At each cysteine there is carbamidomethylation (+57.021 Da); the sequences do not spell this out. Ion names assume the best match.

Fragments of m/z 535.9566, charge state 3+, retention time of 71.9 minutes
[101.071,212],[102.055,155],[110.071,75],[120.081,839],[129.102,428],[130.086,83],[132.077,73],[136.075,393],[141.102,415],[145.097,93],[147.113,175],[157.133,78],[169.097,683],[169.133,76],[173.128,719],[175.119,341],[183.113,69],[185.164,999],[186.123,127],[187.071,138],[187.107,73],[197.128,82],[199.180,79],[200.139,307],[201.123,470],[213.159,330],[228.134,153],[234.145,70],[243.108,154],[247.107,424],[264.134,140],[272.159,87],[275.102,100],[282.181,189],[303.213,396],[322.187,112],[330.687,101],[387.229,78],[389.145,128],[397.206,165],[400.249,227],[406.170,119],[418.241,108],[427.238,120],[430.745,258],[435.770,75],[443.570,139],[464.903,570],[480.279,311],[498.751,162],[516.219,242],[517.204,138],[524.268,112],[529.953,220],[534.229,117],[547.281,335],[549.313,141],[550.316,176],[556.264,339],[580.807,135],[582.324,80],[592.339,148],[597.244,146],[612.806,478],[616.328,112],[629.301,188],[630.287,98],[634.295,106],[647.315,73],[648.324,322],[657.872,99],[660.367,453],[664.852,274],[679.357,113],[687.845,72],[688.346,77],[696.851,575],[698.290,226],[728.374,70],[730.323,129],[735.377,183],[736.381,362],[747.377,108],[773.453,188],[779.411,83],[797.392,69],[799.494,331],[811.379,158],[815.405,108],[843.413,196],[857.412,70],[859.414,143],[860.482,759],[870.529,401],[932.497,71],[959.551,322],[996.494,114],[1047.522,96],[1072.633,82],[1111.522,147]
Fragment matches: 175.12 y1 +R, 303.21 y2 +K, 418.24 y3 +D, 547.28 y4 +E, 660.37 y5 +L, 330.69 y5^2, 773.45 y6 +L, 387.23 y6^2, 860.48 y7 +S, 430.75 y7^2, 959.55 y8 +V, 480.28 y8^2, 1072.63 y9 +I, 657.87 y11^2 +NQ, 406.17 b3 +QYN, 534.23 b4 +Q, 647.32 b5 +I, 592.34 y10-17^2, 275.10 b2-17, 389.15 b3-17, 516.22 b4-18, 517.20 b4-17, 629.30 b5-18, 630.29 b5-17, 728.37 b6-18, 815.41 b7-18, 101.07 a1, 264.13 a2, 529.95 precursor-18^3, 102.06 immonium E, 136.08 immonium Y
ID: QYNQIVSLLEDKR
Confidence: 99%
Could also be: none
Mods: none; Precursor mass error: -2.6 ppm; Intensity explained: 30%; Backbone bonds with an ion: 11 of 12; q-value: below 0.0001; Observed mass: 1604.848 Da

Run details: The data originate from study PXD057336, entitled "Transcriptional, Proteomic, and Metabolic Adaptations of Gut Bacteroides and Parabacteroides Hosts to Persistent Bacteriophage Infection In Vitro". Digestion of the proteins employed trypsin. For these measurements the instrument was Orbitrap Exploris 480 and fragmentation was done by HCD.